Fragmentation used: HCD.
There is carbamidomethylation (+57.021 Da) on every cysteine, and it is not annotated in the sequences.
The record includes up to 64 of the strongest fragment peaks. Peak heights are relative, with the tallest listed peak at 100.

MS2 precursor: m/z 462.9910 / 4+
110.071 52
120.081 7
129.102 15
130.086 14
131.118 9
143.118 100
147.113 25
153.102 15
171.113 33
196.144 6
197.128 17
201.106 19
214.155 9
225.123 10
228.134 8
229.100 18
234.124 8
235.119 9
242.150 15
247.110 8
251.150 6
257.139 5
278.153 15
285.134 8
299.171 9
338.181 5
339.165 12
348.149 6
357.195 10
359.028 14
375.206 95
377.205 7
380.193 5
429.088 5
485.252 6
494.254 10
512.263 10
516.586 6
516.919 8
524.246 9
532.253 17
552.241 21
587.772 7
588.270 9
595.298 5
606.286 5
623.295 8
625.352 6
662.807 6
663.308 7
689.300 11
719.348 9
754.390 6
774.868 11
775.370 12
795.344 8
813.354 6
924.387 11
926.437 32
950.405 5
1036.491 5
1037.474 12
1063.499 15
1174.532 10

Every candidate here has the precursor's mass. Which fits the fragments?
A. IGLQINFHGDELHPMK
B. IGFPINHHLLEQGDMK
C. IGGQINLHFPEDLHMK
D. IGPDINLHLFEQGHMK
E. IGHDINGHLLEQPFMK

Choice A (IGLQINFHGDELHPMK).

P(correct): 99%
Ions assigned:
* 110.071 = imm H
* 120.081 = imm F
* 129.102 = y1-18
* 130.086 = y1-17
* 143.118 = a2
* 147.113 = y1
* 153.102 = b2-18
* 171.113 = b2
* 201.106 = PM-28 internal
* 214.155 = LQ-28 internal
* 228.134 = IN internal
* 229.100 = PM internal
* 235.119 = HP internal
* 242.150 = LQ internal
* 251.150 = LH internal
* 257.139 = FH-28 internal
* 278.153 = y2
* 285.134 = FH internal
* 299.171 = GLQ internal
* 357.195 = y3-18
* 375.206 = y3
* 380.193 = ELH internal
* 494.254 = y4-18
* 512.263 = y4
* 532.253 = y9^2+
* 625.352 = y5
* 662.807 = y11^2+
* 663.308 = y11^2+ M+1
* 719.348 = y12^2+
* 754.390 = y6
* 774.868 = y13-17^2+
* 775.370 = y13-17^2+ M+1
* 926.437 = y8
* 1063.499 = y9